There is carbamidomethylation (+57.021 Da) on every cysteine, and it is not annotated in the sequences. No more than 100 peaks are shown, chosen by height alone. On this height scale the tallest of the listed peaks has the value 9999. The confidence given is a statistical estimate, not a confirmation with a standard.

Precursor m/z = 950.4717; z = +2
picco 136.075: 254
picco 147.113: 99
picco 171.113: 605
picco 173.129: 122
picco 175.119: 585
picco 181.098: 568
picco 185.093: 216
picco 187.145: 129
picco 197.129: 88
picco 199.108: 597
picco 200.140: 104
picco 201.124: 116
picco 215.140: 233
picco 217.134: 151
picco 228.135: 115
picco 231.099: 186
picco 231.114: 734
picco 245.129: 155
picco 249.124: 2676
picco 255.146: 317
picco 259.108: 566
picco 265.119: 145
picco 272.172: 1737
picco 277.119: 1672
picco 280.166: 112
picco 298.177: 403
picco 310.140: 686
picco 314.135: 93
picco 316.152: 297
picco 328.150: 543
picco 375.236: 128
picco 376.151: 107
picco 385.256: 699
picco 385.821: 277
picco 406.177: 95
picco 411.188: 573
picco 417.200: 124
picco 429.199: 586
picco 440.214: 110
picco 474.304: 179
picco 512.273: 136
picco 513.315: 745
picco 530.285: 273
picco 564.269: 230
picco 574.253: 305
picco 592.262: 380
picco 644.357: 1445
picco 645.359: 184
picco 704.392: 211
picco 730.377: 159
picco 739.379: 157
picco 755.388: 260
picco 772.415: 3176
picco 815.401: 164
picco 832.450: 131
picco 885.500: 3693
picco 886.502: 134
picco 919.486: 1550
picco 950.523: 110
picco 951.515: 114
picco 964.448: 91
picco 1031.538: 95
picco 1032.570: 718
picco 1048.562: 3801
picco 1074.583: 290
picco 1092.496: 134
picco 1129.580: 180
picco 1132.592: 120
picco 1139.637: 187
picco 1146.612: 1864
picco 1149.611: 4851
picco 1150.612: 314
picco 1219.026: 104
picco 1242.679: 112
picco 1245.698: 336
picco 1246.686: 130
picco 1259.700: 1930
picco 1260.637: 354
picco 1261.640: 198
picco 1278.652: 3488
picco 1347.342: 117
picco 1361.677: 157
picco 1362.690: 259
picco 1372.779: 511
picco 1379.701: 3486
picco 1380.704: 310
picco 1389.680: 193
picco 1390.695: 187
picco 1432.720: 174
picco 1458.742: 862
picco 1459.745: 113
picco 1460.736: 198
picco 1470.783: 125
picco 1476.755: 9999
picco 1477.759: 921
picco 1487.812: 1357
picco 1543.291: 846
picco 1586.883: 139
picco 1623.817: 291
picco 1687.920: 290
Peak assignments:
ion	m/z
y1 +R	175.119
y2 +P	272.172
y3 +L	385.256
y4 +Q	513.315
y5 +M	644.357
y6 +Q	772.415
y7 +L	885.500
y8 +Y	1048.562
y9 +T	1149.611
y10 +E	1278.652
y11 +T	1379.701
y12 +P	1476.755
y13 +F	1623.817
b2 +EF	277.119
y2-17	255.146
y6-17	755.388
y8-17	1031.538
y9-17	1132.592
y10-18	1260.637
y12-18	1458.742
b2-18	259.108
b3-18	406.177
a2	249.124
int PT-28	171.113
int PT-18	181.098
int PT	199.108
int FP-28	217.134
int TE	231.099
int FP	245.129
int TY	265.119
int PTE-18	310.140
int PTE	328.150
int PTET	429.199
int PTETY	592.262
imm(Y)	136.075
y5 M+1	645.359
y7 M+1	886.502
y9 M+1	1150.612
y10-18 M+1	1261.640
y11 M+1	1380.704
y12-18 M+1	1459.745
y12 M+1	1477.759
Interpretation: EFFPTETYLQMQLPR
Chance of being right: 0.99
Elemental formula: C88H130N20O25S | Precursor mass error: +2.7 ppm | Intensity explained: 74% | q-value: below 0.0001 | Stretches of unproven order: E1-F2

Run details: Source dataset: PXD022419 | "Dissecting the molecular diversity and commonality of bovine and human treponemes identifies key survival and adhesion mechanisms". Sample details: organism: Treponema phagedenis; material: cell pellet. The proteins underwent trypsin digestion. The instrument in this experiment was Q Exactive.